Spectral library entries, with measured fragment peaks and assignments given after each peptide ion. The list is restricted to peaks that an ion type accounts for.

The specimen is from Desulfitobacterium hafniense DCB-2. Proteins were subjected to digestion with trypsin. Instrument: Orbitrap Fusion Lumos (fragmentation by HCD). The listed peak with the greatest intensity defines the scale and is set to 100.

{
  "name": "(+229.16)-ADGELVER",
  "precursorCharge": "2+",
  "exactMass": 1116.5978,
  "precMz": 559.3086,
  "peakList": [[102.0555, 4, "imm. E"], [112.0875, 3, "imm. R-NH3"], [157.1092, 2, "y1-H2O"], [158.0932, 10, "y1-NH3"], [175.1198, 74, "y1"], [185.1658, 3, "LV-CO internal"], [187.0723, 4, "GE internal"], [201.1244, 3, "VE-CO internal"], [213.1608, 2, "LV internal"], [229.1195, 5, "VE internal"], [230.1714, 26, "tag ion"], [273.2139, 8, "a1"], [287.1365, 11, "y2-NH3"], [300.1570, 7, "GEL internal"], [301.2090, 9, "b1"], [302.0999, 9, "DGE internal"], [304.1632, 7, "y2"], [386.2055, 5, "y3-NH3"], [399.2260, 2, "GELV internal"], [403.2322, 5, "y3"], [415.1847, 6, "DGEL internal"], [416.2368, 30, "b2"], [473.2586, 11, "b3"], [499.2902, 2, "y4-NH3"], [516.3168, 22, "y4"], [550.3041, 4, "parent-H2O²⁺"], [574.3068, 23, "a4"], [602.3018, 100, "b4"], [645.3597, 2, "y5"], [685.3555, 2, "y6-NH3"], [687.3913, 19, "a5"], [697.3759, 2, "b5-H2O"], [702.3814, 75, "y6"], [715.3863, 83, "b5"], [786.4601, 7, "a6"], [800.3824, 3, "y7-NH3"], [814.4552, 29, "b6"], [817.4088, 13, "y7"], [915.5029, 4, "a7"], [943.4969, 13, "b7"]]
}
How sure: 99%